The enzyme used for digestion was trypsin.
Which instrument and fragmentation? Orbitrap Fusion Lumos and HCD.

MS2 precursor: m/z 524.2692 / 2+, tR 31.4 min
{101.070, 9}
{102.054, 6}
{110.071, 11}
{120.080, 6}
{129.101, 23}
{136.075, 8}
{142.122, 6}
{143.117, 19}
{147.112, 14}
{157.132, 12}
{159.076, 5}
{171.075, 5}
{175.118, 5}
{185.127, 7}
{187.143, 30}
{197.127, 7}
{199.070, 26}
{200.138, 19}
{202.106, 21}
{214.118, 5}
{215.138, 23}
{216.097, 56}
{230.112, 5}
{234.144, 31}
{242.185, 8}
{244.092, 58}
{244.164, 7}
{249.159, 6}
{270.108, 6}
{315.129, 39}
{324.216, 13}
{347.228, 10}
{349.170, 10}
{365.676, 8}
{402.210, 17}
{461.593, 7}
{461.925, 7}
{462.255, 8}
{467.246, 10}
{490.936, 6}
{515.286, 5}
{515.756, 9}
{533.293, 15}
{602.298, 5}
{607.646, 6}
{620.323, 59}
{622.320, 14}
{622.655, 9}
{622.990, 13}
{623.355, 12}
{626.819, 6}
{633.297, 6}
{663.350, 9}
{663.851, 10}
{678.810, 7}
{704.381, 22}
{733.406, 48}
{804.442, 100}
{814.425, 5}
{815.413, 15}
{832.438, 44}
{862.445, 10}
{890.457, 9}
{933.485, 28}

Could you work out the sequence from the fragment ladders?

The neutral mass calculated from the precursor m/z 524.2692 and charge 2+ is 1046.524 Da.

y ions: C-terminus first, starting mass water plus a proton (19.018):
y1 147.112: +128.094 = K
y2 234.144: +87.032 = S
y3 349.170: +115.026 = D
y4 462.255: +113.085 = L/I
y5 533.293: +71.038 = A
y6 620.323: +87.030 = S
y7 733.406: +113.083 = L/I
y8 804.442: +71.036 = A
y9 933.485: +129.043 = E
From the end of the y ladder to the whole peptide (MH+): 114.05 = G with the terminal +57.02

The b ions, taken from the N-terminus, build up from a proton (1.007):
b2 244.092: +243.085 = tentatively D + Q, or E + N, or G + W, order unknown
b3 315.129: +71.037 = A

Match: [Carbamidomethyl]-GEALSALDSK, calculated mass 1046.524 Da. Caveat: nothing in these steps tells L from I.

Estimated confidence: fairly high
Peak identities: y1 147.112, y2 234.144, y3 349.170, y4 462.255, y5 533.293, y6 620.323, y7 733.406, y8 804.442, y9 933.485, y9^2 467.246, b2 244.092, b3 315.129, y1-H2O 129.101, a2 216.097, precursor-NH3^2 515.756, internal AL-CO 157.132, internal SA 159.076, internal AL 185.127, immonium E 102.054